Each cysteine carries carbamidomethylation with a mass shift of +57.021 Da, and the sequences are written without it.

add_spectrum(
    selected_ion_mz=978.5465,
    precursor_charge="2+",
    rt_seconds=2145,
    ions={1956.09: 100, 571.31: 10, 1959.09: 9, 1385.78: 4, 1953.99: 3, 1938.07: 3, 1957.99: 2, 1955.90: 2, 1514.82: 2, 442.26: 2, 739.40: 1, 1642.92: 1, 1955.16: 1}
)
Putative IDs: {"ALEKEPAPFEASIANLKK": "tentative"}
Peak assignments: y13 = 1385.78, y14 = 1514.82, y15 = 1642.92, b4 = 442.26, b5 = 571.31, b7 = 739.40, parent = 1956.09

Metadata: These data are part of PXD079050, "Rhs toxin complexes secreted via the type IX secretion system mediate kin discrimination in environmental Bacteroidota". The sample comes from Chryseobacterium nematophagum. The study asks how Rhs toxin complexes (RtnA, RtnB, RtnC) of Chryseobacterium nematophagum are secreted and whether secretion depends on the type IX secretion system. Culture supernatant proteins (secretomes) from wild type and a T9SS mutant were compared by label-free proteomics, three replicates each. Sample conditions: material: culture supernatant (secreted proteins); time: overnight culture; extract: TCA precipitation. The sample was digested using trypsin. Measured on timsTOF HT.